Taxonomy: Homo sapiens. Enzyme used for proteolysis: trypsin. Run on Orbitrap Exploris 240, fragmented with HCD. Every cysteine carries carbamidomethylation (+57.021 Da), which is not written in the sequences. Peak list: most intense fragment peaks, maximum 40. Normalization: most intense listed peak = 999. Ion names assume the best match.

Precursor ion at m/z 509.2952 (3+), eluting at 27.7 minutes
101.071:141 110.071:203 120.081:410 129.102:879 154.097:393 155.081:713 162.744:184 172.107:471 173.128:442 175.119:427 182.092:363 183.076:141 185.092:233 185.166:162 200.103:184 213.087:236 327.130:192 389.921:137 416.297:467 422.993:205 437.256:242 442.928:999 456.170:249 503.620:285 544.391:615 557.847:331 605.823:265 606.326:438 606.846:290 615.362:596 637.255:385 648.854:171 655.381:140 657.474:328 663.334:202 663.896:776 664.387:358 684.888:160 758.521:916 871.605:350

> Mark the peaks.
101.071 a_1, 172.107 a_2, 175.119 y_1, 182.092 b_2-H2O, 183.076 b_2-NH3, 185.092 internal PD-CO, 200.103 b_2, 213.087 internal PD, 327.130 internal PDN, 416.297 y_3, 442.928 y_11+++, 456.170 internal PDNE, 503.620 prec-NH3+++, 544.391 y_4, 557.847 y_9++, 606.846 y_10-NH3++, 615.362 y_10++, 637.255 b_6-H2O, 655.381 y_11-NH3++, 657.474 y_5, 758.521 y_6, 871.605 y_7

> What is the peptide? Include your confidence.
QAPDNEITIKKLR
Reliability: confident